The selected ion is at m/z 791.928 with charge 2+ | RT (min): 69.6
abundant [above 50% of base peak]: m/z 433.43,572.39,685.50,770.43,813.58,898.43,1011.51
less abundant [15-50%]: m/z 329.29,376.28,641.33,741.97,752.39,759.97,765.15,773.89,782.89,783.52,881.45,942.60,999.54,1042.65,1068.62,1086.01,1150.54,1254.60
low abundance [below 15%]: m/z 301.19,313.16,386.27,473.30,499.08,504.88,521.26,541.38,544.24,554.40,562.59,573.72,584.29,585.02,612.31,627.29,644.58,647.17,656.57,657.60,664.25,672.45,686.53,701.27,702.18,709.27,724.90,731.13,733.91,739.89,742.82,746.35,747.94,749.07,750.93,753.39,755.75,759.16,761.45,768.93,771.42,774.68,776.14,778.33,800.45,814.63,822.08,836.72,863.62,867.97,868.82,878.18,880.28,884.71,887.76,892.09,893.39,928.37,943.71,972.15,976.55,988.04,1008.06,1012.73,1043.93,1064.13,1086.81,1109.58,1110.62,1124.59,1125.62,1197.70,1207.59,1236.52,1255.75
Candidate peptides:
  (+229.16)-VGSVLQEGC(+47.98)GK(+229.16) (probable)
PTMs: a TMT 6/10/11-plex tag on the N-terminus, trioxidation on C9 and a TMT 6/10/11-plex tag on K11; Formula: C60[13C]8H117N15[15N]2O23S; Explained intensity: 59%; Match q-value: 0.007; Protein match: Succinate dehydrogenase [ubiquinone] flavoprotein subunit, mitochondrial (SDHA, P31040); Protein positions: 528-538; Taxon: Homo sapiens
Annotated peaks: 301.19 is a1 | 329.29 is b1 | 376.28 is y1 | 386.27 is b2 | 433.43 is y2 | 473.30 is b3 | 554.40 is b4-H2O | 572.39 is b4 | 584.29 is y3 | 641.33 is y4 | 685.50 is b5 | 686.53 is b5 iso1 | 770.43 is y5 | 771.42 is y5 iso1 | 782.89 is precursor-H2O^2 | 813.58 is b6 | 814.63 is b6 iso1 | 881.45 is y6-NH3 | 898.43 is y6 | 942.60 is b7 | 943.71 is b7 iso1 | 999.54 is b8 | 1011.51 is y7 | 1110.62 is y8 | 1150.54 is b9 | 1197.70 is y9 | 1207.59 is b10 | 1254.60 is y10 | 1255.75 is y10 iso1

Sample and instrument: This sample is of Homo sapiens origin. Conditions of this sample: fraction: 2. The proteins were cleaved with trypsin. MS2 spectra: CID, acquired on Orbitrap Fusion Lumos. The fragment scans are low resolution (about ±0.5 m/z).